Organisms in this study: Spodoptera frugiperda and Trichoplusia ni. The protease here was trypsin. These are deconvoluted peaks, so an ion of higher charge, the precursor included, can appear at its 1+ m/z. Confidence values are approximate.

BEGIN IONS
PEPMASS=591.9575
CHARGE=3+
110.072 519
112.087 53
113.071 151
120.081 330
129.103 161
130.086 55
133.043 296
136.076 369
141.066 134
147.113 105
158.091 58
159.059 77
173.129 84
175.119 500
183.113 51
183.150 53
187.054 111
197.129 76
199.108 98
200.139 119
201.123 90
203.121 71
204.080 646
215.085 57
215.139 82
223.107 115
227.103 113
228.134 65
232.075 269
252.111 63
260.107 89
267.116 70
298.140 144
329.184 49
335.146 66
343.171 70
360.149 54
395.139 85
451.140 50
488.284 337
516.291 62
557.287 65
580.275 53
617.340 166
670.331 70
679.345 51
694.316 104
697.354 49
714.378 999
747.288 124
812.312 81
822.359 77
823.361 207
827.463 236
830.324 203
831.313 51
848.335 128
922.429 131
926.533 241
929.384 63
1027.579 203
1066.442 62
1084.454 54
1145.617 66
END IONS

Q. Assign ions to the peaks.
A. 110.072 [imm. H]; 112.087 [imm. R-NH3]; 133.043 [a1]; 136.076 [imm. Y]; 158.091 [y1-NH3]; 173.129 [int(TV-CO)]; 175.119 [y1]; 183.113 [int(TV-H2O)]; 199.108 [int(PE-CO)]; 201.123 [int(TV)]; 204.080 [a2]; 227.103 [int(PE)]; 232.075 [b2]; 252.111 [int(NH)]; 298.140 [int(PEA)]; 395.139 [b3]; 488.284 [y4]; 697.354 [y6-NH3]; 714.378 [y6]; 747.288 [b6]; 827.463 [y7]; 830.324 [b7-H2O]; 831.313 [b7-NH3]; 848.335 [b7]; 926.533 [y8]; 1027.579 [y9]

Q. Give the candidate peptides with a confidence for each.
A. C[Carbamidomethyl]AYTNHTVLPEALER, probability 99%

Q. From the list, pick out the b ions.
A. b2, b3, b6 and b7.